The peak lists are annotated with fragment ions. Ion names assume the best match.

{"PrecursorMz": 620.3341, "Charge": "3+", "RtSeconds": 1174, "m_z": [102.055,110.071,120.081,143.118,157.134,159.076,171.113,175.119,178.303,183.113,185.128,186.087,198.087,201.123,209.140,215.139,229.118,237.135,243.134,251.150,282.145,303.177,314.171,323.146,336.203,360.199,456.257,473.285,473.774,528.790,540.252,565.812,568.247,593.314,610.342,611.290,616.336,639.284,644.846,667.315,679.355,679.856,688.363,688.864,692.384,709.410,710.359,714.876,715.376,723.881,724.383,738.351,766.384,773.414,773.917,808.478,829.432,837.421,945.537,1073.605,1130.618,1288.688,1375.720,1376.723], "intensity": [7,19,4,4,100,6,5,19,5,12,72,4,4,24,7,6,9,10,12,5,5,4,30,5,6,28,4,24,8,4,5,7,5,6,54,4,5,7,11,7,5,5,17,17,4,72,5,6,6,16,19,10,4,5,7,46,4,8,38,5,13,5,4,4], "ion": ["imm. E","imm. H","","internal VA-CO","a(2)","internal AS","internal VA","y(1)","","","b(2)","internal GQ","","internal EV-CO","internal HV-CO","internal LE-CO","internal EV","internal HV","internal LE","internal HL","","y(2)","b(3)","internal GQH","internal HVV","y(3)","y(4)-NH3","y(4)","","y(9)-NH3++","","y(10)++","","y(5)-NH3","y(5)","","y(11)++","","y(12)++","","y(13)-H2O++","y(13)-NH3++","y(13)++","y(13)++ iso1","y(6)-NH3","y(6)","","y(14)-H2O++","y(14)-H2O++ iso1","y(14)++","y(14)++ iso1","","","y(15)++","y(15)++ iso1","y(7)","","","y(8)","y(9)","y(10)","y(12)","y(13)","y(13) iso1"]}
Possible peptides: {"ALEVASGTGQHVVHLGQR": "99%"}
Monoisotopic mass: 1857.9809 Da
Precursor mass error: -0.3 ppm
Share of listed intensity explained: 89%
Backbone bonds with an ion: 16 of 17
Order not shown by the fragments: A1-L2

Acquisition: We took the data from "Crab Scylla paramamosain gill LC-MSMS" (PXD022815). The biological material was derived from Scylla paramamosain. Label-free proteomics of mud crab gills to study responses to low (5 ppt) and high (33 ppt) salinity compared with 25 ppt control, after 6 hours and 10 days of exposure. Three individuals per group were sampled. Protein cleavage by trypsin. MS instrument: Orbitrap Fusion Lumos | fragmentation: HCD.